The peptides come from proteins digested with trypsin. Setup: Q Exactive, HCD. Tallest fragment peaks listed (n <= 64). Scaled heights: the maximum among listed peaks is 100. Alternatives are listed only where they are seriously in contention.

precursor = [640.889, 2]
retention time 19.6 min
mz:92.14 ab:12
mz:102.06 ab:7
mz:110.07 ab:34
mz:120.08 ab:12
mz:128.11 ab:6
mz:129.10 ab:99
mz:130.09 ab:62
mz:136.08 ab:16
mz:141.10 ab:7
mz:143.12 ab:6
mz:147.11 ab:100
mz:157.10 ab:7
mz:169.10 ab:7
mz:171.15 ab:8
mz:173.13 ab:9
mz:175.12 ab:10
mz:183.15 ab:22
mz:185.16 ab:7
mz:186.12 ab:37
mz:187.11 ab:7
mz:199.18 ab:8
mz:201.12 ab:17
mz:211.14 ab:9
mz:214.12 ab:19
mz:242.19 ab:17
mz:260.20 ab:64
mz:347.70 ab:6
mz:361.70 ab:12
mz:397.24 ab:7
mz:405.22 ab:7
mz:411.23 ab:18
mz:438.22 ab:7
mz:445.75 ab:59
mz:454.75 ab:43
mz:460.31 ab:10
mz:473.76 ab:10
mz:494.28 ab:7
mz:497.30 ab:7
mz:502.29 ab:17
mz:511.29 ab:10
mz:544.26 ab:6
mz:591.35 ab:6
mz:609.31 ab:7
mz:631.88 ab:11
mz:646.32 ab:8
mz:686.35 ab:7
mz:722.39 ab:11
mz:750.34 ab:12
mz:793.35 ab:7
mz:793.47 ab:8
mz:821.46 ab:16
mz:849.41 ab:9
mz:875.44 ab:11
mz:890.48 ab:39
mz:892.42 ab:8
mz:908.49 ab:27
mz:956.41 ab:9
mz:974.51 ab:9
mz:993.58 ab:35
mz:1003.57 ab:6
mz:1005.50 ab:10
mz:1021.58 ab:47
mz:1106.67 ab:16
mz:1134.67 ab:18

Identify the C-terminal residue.
K, lysine.

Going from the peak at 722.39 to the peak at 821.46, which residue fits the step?
Peak-to-peak difference 99.07; matches valine (V), residue mass 99.07.

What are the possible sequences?
VTHRDLVSILK
Estimated confidence: 99%

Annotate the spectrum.
110.07 H immonium, 129.10 y1-H2O+, 130.09 y1-NH3+, 147.11 y1+, 169.10 VS-H2O internal, 173.13 a2+, 187.11 VS internal, 201.12 b2+, 242.19 y2-H2O+, 260.20 y2+, 361.70 b6++, 411.23 b7++, 445.75 b8-H2O++, 454.75 b8++, 460.31 y4+, 494.28 b4+, 502.29 b9-H2O++, 511.29 b9++, 591.35 y10++, 609.31 b5+, 631.88 precursor-H2O++, 722.39 b6+, 793.47 a7+, 821.46 b7+, 890.48 b8-H2O+, 908.49 b8+, 993.58 a9+, 1003.57 b9-H2O+, 1021.58 b9+, 1106.67 a10+, 1134.67 b10+

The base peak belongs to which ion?
That peak, m/z 147.11, is y1+: the last residue (K), charge 1+.

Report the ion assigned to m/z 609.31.
m/z 609.31 corresponds to b5+, i.e. the first 5 residues (VTHRD), charge 1+.

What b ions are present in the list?
b2, b4, b5, b6, b7, b8, b9 and b10.